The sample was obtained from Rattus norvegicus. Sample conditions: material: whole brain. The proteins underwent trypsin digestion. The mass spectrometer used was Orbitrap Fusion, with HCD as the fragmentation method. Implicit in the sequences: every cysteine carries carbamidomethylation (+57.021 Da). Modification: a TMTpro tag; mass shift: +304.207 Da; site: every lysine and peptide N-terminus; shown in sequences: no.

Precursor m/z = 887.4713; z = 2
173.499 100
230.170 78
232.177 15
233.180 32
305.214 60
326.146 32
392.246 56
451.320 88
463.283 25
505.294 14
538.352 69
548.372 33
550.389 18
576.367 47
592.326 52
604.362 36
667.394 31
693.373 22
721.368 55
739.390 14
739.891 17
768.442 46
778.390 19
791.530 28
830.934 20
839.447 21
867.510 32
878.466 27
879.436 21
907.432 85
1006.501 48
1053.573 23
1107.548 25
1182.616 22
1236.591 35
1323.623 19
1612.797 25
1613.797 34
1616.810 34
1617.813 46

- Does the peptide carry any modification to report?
  The answer is no.

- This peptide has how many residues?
  11 residues long.

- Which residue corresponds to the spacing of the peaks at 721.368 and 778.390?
  Gap: 57.022 | Match: glycine (G) | Residue mass: 57.021

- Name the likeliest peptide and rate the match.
  SAEEGEVTESK (very strong)

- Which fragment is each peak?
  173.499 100 ?
230.170 78 ?
232.177 15 ?
233.180 32 ?
305.214 60 whole tag
326.146 32 ?
392.246 56 b1+
451.320 88 y1+
463.283 25 b2+
505.294 14 ?
538.352 69 y2+
548.372 33 ?
550.389 18 ?
576.367 47 ?
592.326 52 b3+
604.362 36 ?
667.394 31 y3+
693.373 22 a4+
721.368 55 b4+
739.390 14 ?
739.891 17 ?
768.442 46 y4+
778.390 19 b5+
791.530 28 ?
830.934 20 ?
839.447 21 ?
867.510 32 y5+
878.466 27 parent-H2O++
879.436 21 a6+
907.432 85 b6+
1006.501 48 b7+
1053.573 23 y7+
1107.548 25 b8+
1182.616 22 y8+
1236.591 35 b9+
1323.623 19 b10+
1612.797 25 ?
1613.797 34 ?
1616.810 34 ?
1617.813 46 ?

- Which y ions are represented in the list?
  y1, y2, y3, y4, y5, y7 and y8.

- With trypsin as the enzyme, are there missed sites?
  It has none.

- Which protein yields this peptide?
  Tankyrase 1 binding protein 1 (Tnks1bp1, D3ZF26), residues 1642 to 1652.